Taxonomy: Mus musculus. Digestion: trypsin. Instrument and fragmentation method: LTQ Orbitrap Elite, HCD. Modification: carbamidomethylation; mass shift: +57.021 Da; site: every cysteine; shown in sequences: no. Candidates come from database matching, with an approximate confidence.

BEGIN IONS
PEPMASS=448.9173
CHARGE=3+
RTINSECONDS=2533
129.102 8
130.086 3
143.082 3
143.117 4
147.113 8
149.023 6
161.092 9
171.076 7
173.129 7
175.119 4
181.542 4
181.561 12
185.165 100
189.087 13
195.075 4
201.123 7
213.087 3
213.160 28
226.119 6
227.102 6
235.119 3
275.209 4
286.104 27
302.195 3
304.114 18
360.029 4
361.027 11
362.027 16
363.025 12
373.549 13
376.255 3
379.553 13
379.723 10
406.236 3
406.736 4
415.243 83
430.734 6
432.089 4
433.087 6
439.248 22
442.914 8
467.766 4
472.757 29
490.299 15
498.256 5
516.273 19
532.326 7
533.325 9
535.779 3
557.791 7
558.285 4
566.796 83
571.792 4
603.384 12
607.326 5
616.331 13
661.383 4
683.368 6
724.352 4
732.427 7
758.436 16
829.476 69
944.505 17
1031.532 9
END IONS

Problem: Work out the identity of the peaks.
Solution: 185.165: a2, 415.243: y7(2+), 566.796: y10(2+), 829.476: y7, 472.757: y8(2+), 213.160: b2, 286.104: int(TSD-H2O), 304.114: int(TSD), 944.505: y8, 490.299: y4, 616.331: y11(2+), 189.087: int(TS), 603.384: y5, 161.092: int(TS-CO), 1031.532: y9, 442.914: precursor-H2O(3+), 147.113: y1, 129.102: y1-H2O, 171.076: int(TS-H2O), 557.791: y10-H2O(2+), 732.427: y6, 173.129: int(VT-CO), 201.123: int(VT), 683.368: int(PEINTK), 227.102: int(PE), 498.256: b5-H2O, 607.326: y11-H2O(2+), 275.209: y2, 558.285: y10-NH3(2+), 724.352: b7-H2O, 213.087: int(DP), 130.086: y1-NH3, 302.195: y5(2+), 376.255: y3, 406.236: y7-H2O(2+)

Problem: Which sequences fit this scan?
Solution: LVTSDPEINTKK
Posterior probability: 0.99
Also possible: -